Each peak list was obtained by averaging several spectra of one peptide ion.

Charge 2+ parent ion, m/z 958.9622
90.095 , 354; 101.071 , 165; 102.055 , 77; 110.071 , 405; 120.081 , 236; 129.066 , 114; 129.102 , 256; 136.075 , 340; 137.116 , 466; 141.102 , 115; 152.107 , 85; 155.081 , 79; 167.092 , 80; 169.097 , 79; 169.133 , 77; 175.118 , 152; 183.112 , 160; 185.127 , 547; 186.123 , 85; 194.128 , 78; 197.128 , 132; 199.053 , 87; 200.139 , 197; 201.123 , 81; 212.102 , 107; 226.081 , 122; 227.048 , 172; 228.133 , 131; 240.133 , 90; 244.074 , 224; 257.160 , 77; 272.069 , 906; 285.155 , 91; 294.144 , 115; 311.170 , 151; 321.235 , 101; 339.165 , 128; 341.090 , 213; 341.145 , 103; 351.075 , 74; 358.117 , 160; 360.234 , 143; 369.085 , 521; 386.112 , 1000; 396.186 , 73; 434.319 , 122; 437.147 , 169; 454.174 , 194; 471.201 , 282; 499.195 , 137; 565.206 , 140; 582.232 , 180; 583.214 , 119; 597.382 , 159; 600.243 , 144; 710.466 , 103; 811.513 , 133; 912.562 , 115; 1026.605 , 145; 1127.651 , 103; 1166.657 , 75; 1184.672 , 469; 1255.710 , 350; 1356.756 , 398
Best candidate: C(+39.99)QNITAGTNTTLYLK(+39.99)R(+39.99) (probable, 90%)
PTMs: cyclised carbamidomethylation on C1, cyclised carbamidomethylation on K15 and cyclised carbamidomethylation on R16
Calculated mass: 1915.9098 Da
Intensity explained: 33%
Bonds covered: 4 of 15
Source protein: Tryptophan synthase beta chain (trpB, P0A879)
Species: Escherichia coli
Order not shown by the fragments: C1-Q2, A6-R16
Identified fragments: b3 = 386.11, b2 = 272.07, b3-NH3 = 369.09, immonium Y = 136.08, a4 = 471.20, a2 = 244.07, b5-H2O = 582.23, immonium Q = 101.07, a3 = 358.12, b5 = 600.24, b4 = 499.20, b5-NH3 = 583.21

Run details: Sample origin: Escherichia coli. Tandem mass spectra were obtained by HCD.